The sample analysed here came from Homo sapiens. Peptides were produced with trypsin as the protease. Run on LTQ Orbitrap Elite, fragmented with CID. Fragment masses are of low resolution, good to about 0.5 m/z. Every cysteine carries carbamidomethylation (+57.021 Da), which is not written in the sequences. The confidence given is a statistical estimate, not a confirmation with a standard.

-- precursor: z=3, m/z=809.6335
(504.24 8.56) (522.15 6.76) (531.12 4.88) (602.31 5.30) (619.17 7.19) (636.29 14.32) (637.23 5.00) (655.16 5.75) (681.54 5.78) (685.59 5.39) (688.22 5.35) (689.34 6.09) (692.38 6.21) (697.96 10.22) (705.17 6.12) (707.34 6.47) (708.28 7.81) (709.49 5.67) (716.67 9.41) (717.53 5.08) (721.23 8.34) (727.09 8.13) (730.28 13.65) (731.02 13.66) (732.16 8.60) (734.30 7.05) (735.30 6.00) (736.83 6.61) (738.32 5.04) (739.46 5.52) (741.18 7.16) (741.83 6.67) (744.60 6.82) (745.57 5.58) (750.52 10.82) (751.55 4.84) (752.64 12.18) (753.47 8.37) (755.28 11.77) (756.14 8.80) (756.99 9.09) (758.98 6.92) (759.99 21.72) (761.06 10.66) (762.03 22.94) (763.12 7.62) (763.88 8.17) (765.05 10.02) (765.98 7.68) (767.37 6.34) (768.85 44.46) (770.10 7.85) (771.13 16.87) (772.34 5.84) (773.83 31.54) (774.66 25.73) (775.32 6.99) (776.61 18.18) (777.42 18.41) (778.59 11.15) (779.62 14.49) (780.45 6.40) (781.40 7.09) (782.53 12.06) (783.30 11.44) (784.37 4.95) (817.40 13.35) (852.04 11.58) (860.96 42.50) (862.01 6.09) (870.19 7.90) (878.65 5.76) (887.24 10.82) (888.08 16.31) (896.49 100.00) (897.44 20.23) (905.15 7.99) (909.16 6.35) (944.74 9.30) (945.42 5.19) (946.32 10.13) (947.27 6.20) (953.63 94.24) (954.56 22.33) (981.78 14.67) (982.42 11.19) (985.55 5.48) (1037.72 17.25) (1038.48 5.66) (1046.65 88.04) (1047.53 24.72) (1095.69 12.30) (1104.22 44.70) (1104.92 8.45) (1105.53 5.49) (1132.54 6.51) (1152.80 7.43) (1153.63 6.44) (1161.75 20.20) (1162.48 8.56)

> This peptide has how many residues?
Its length is 22 residues.

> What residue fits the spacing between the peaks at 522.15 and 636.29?
Gap of 114.14 observed, consistent with residue mass 114.04 for asparagine (N).

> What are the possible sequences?
* DDEKEAEEGEDDRDSANGEDDS (near certain, 99%)

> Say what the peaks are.
896.49  b16(2+)
953.63  b17(2+)
1046.65  b19(2+)
1104.22  b20(2+)
860.96  b15(2+)
759.99  b13(2+)
1161.75  b21(2+)
981.78  b18(2+)
636.29  y6
817.40  b7 or b14(2+)
946.32  b8
522.15  y5
1132.54  b10
707.34  y7
909.16  y9
947.27  b8+i
688.22  b6
637.23  y6+i